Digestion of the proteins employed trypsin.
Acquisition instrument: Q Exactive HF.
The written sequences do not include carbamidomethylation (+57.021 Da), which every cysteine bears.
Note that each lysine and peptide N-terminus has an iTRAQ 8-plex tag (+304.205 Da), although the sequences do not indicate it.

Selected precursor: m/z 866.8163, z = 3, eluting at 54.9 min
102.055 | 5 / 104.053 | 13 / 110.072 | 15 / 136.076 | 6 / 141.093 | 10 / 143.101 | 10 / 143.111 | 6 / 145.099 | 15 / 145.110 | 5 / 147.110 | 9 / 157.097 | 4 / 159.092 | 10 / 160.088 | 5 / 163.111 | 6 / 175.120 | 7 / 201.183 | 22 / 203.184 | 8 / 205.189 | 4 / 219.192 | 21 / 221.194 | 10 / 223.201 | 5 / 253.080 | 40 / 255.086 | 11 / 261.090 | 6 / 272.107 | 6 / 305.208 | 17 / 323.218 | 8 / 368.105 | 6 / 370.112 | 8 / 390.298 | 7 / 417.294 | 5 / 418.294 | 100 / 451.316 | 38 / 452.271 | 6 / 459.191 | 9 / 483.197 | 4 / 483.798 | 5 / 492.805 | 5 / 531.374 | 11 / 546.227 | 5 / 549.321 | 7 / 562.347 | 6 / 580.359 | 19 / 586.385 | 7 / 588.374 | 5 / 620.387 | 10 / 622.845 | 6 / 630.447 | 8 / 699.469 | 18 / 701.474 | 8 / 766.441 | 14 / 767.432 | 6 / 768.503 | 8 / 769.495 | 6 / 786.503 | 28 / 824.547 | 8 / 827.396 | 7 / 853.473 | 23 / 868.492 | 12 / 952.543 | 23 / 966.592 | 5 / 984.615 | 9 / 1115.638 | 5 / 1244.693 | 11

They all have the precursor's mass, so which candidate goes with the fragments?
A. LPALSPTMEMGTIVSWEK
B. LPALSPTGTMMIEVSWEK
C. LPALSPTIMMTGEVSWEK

Pick A, LPALSPTMEMGTIVSWEK.

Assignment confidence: 0.90
Identified fragments:
mz,ion
418.29,b1
451.32,y1
786.50,b5
952.54,y5
853.47,y4
580.36,y2
699.47,b4
766.44,y3
104.05,immonium M
1244.69,b9
159.09,immonium W
459.19,internal PTME
984.62,b7
768.50,b5-H2O
390.30,a1
586.39,b3
261.09,internal ME
562.35,y2-H2O
966.59,b7-H2O
1115.64,b8
102.06,immonium E